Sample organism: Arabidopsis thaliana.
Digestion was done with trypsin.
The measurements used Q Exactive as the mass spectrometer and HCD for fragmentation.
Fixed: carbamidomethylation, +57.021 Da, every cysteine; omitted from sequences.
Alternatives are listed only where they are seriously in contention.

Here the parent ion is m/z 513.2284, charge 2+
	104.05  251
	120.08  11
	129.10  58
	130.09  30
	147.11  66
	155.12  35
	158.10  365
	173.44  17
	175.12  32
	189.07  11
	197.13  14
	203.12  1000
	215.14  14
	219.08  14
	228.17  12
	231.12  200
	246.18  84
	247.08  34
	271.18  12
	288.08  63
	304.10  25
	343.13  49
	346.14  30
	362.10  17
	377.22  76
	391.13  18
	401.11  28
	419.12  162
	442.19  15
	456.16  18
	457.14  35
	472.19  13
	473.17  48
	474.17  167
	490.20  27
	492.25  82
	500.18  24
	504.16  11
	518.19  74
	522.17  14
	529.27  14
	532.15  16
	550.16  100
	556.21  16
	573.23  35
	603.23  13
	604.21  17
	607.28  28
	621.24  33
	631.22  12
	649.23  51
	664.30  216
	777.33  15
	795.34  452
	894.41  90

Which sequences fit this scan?
  MVMGDDMVK (almost certain, 99%)

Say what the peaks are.
203.12 a2
795.34 y7
104.05 M immonium
664.30 y6
231.12 b2
419.12 int(MGDD)
894.41 y8
246.18 y2
492.25 y4
377.22 y3
147.11 y1
288.08 int(GDD)
129.10 y1-H2O
649.23 b6
247.08 int(DM)
621.24 a6
346.14 int(DMV)
130.09 y1-NH3
607.28 y5
304.10 int(MGD)
362.10 int(DDM)
777.33 y7-H2O
219.08 int(DM-CO)
631.22 b6-H2O
228.17 y2-H2O
189.07 int(MG)

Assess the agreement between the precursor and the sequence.
m/z calculated: 513.2269. Resulting error: +3.0 ppm.

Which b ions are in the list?
b2 and b6.